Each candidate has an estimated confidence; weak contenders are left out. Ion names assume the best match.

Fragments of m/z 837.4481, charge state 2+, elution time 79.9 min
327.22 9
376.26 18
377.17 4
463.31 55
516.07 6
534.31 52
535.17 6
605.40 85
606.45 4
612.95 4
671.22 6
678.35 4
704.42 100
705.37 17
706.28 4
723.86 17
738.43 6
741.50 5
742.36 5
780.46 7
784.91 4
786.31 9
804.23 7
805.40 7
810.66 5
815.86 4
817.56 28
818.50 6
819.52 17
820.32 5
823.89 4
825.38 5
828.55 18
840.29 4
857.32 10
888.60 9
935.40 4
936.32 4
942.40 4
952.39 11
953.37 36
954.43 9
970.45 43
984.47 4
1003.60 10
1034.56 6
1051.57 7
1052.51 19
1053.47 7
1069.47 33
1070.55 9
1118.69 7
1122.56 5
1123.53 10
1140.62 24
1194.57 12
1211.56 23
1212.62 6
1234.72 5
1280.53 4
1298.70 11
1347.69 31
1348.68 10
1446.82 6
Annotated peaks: y1+ +K[+229.1629] at 376.26, y2+ +S at 463.31, y3+ +A at 534.31, y4+ +A at 605.40, y5+ +V at 704.42, y6+ +I at 817.56, y7+ +A at 888.60, y8+ +D at 1003.60, y9+ +D at 1118.69, y11+ +ND at 1347.69, y12+ +V at 1446.82, y12++ at 723.86, y13++ +L at 780.46, b3+ +NLV at 327.22, b6+ +NDD at 671.22, b7+ +D at 786.31, b8+ +A at 857.32, b9+ +I at 970.45, b10+ +V at 1069.47, b11+ +A at 1140.62, b12+ +A at 1211.56, b13+ +S at 1298.70, b8-NH3+ at 840.29, b9-H2O+ at 952.39, b9-NH3+ at 953.37, b10-H2O+ at 1051.57, b10-NH3+ at 1052.51, b11-H2O+ at 1122.56, b11-NH3+ at 1123.53, b12-NH3+ at 1194.57, b13-H2O+ at 1280.53, a9+ at 942.40, precursor-H2O++ at 828.55, y1+ M+1 at 377.17, y3+ M+1 at 535.17, y4+ M+1 at 606.45, y5+ M+1 at 705.37, y6+ M+1 at 818.50, b9-NH3+ M+1 at 954.43, b10-NH3+ M+1 at 1053.47, b10+ M+1 at 1070.55, b12+ M+1 at 1212.62, y11+ M+1 at 1348.68
Candidates, best first:
1. NLVNDDDAIVAASK[+229.1629] - 0.99
Mods: a TMT 6/10/11-plex tag on K14; Monoisotopic mass: 1672.8835 Da; Error: -1.1 ppm; Organism: Homo sapiens

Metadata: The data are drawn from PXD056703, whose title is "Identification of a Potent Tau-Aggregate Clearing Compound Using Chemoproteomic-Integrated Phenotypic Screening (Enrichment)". Sample origin: Homo sapiens. Experimental condition: strain: SH-SY5Y; material: cell lysate; extract: streptavidin enrichment of probe-labelled proteins. Proteins were subjected to digestion with trypsin. Fragmentation was carried out by CID, with Orbitrap Fusion Lumos as the instrument. Low-resolution MS/MS; allow 0.5 m/z on fragment masses.